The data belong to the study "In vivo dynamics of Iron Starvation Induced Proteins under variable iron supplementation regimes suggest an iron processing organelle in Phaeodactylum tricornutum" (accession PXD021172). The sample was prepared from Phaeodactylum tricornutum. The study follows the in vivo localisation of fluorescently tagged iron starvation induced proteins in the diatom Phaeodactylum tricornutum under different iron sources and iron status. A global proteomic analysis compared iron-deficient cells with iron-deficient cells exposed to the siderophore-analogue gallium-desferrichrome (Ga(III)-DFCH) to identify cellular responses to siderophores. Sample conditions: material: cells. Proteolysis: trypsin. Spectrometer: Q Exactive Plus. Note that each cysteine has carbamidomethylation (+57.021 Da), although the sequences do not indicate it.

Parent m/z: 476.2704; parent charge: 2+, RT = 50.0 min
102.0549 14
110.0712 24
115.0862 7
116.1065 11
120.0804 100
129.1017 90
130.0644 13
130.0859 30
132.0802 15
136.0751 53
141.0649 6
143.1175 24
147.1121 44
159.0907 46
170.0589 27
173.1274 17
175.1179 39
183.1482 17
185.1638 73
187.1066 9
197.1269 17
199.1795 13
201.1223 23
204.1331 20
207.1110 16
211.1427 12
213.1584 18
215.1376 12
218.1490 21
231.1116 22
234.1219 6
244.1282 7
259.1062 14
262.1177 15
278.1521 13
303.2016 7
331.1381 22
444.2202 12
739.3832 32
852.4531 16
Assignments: [(147.1121, "y1 +K"), (278.1521, "y2 +M"), (739.3832, "y6"), (852.4531, "y7 +L"), (213.1584, "b2 +VL"), (129.1017, "y1-H2O"), (130.0859, "y1-NH3"), (185.1638, "a2"), (120.0804, "imm(F)")]
Proposed peptide: VLNFSIMK (confidence 0.95)
Mass error: +0.3 ppm
Intensity explained: 43%
Backbone bonds with an ion: 4 of 7
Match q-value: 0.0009
Source protein: Translation elongation factor KOW-like domain-containing protein (PTTT1_LOCUS33227, A0A8J9X6R6)
Residues: 62-69
Taxon: Phaeodactylum tricornutum